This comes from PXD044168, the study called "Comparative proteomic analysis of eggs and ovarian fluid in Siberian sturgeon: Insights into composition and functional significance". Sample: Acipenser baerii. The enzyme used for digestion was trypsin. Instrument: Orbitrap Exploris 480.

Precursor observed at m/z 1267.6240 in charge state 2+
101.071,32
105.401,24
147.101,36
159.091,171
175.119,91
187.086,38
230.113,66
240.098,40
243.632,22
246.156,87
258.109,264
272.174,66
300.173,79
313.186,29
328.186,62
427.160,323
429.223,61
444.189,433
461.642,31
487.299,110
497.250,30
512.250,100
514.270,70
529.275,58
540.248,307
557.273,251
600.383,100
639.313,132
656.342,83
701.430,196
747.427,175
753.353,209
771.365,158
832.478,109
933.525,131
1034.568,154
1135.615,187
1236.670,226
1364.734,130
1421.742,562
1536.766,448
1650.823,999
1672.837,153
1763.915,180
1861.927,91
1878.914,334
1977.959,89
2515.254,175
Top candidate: QEWLVDINN(deam)GQTTTTMTLLQAR [99%]
Mods: deamidation on N9
Formula: C108H176N30O38S
Explained intensity: 87%
Bond coverage: 19 of 21
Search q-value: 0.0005
Protein match: Zona pellucida sperm-binding protein 2 (EOD39_10528, A0A662YVN6)
Position in protein: 225-246
Fragment matches:
101.071,32 = a1
105.401,24 = ?
147.101,36 = ?
159.091,171 = immonium W
175.119,91 = y1
187.086,38 = ?
230.113,66 = a2
240.098,40 = b2-H2O
243.632,22 = ?
246.156,87 = y2
258.109,264 = b2
272.174,66 = int. WL-CO
300.173,79 = int. WL
313.186,29 = int. LQA
328.186,62 = int. LVD
427.160,323 = b3-NH3
429.223,61 = ?
444.189,433 = b3
461.642,31 = ?
487.299,110 = y4
497.250,30 = ?
512.250,100 = ?
514.270,70 = int. WLVD
529.275,58 = a4
540.248,307 = b4-NH3
557.273,251 = b4
600.383,100 = y5
639.313,132 = b5-NH3
656.342,83 = b5
701.430,196 = y6
747.427,175 = ?
753.353,209 = b6-H2O
771.365,158 = b6
832.478,109 = y7
933.525,131 = y8
1034.568,154 = y9
1135.615,187 = y10
1236.670,226 = y11
1364.734,130 = y12
1421.742,562 = y13
1536.766,448 = y14
1650.823,999 = y15
1672.837,153 = ?
1763.915,180 = y16
1861.927,91 = ?
1878.914,334 = y17
1977.959,89 = ?
2515.254,175 = ?